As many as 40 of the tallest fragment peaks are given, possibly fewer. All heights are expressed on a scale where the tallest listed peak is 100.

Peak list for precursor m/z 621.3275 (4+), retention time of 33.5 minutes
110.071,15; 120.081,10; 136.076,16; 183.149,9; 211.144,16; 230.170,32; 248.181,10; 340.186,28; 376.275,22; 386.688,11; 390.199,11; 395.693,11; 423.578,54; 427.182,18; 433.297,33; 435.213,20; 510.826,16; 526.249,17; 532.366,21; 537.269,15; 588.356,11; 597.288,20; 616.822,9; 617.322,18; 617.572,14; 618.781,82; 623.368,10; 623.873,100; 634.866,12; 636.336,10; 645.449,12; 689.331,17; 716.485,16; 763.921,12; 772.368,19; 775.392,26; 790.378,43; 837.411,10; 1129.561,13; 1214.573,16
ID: no reliable match
Precursor neutral mass: 2481.281 Da

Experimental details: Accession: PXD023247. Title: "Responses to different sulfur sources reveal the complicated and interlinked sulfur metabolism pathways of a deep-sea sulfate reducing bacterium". Sample: Oceanidesulfovibrio marinus. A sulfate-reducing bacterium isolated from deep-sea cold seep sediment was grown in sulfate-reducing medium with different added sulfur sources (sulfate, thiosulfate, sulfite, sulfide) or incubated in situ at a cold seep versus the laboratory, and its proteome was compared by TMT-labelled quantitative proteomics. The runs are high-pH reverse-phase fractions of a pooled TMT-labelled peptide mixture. Sample details: run type: fraction series; strain: CS1; material: cells. Digest: trypsin. Acquisition: HCD on Q Exactive Plus.